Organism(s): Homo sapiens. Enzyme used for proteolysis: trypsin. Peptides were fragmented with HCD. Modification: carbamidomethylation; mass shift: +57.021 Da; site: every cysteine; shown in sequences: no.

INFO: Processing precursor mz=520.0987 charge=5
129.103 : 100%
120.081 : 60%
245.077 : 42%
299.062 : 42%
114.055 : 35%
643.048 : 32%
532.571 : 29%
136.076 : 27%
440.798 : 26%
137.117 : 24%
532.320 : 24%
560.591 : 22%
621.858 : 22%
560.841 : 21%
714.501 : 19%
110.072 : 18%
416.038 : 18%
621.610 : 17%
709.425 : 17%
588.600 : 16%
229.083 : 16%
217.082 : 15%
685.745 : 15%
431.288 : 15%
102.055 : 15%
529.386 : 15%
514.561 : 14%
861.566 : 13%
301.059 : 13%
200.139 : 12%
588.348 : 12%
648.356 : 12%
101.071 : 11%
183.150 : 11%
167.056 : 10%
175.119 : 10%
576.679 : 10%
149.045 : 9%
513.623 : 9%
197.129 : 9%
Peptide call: (ac)-ADEIAKAQVARPGGDTIFGKIIRK - good, 90%
Modified residues: acetylation on the N-terminus
Calculated mass: 2595.4497 Da
Bond coverage: 9 of 23
Organism: Homo sapiens
Precursor neutral mass: 2595.457 Da
Residues the ladder does not order: E3-I4, A7-Q8, V9-I17, G19-K20, I21-K24
Identified fragments:
101.071  Q immonium
102.055  E immonium
114.055  b(1)
120.081  F immonium
129.103  y(1)-H2O
200.139  y(3)-NH3^2+
229.083  b(2)
431.288  y(7)^2+
529.386  y(4)
576.679  y(16)^3+
643.048  y(18)^3+
685.745  y(19)^3+
709.425  y(20)^3+
714.501  y(6)
861.566  y(7)